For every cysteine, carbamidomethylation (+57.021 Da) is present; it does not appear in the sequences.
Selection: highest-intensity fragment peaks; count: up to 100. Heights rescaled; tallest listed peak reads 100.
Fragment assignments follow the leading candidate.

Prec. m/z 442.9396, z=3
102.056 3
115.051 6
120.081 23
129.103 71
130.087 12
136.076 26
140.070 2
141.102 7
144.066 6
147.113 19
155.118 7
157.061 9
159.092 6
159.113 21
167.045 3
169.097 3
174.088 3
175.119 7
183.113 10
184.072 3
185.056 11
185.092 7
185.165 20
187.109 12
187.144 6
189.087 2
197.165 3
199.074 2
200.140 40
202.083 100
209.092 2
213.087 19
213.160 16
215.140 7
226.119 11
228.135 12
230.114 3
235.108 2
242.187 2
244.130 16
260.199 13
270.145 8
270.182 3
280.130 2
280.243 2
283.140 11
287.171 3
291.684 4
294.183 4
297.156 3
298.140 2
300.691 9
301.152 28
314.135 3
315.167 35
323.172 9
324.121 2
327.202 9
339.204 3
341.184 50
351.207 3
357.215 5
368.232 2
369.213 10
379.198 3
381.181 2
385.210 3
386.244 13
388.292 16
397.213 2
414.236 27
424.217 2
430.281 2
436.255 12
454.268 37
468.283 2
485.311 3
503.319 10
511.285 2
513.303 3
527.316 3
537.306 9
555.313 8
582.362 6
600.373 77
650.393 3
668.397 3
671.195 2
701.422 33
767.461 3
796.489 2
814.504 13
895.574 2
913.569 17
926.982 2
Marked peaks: [(129.10, "y1-18"), (130.09, "y1-17"), (147.11, "y1"), (159.11, "a2"), (169.10, "b2-18"), (187.11, "b2"), (242.19, "y2-18"), (260.20, "y2"), (283.14, "b3-18"), (291.68, "y5-18^2"), (297.16, "internal SNI-18"), (300.69, "y5^2"), (301.15, "b3"), (314.14, "internal TPD"), (315.17, "internal SNI"), (327.20, "internal NIV"), (341.18, "internal PDK"), (357.22, "internal DKL"), (386.24, "a4"), (388.29, "y3"), (397.21, "b4-17"), (414.24, "b4"), (454.27, "internal PDKL"), (485.31, "y4-18"), (503.32, "y4"), (513.30, "b5"), (582.36, "y5-18"), (600.37, "y5"), (701.42, "y6"), (796.49, "y7-18"), (814.50, "y7"), (895.57, "y8-18"), (913.57, "y8")]
Peptide call: VSNIVLTPDKLK
Conf.: firm, 99%
Modifications: none
Formula: C60H107N15O18
Mass error: +3.9 ppm
Intensity explained: 53%
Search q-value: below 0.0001
Precursor neutral mass: 1325.797 Da

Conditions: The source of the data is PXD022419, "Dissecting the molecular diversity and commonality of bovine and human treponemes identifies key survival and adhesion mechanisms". Sample conditions: material: cell pellet. The peptides come from proteins digested with trypsin. Which instrument? Q Exactive.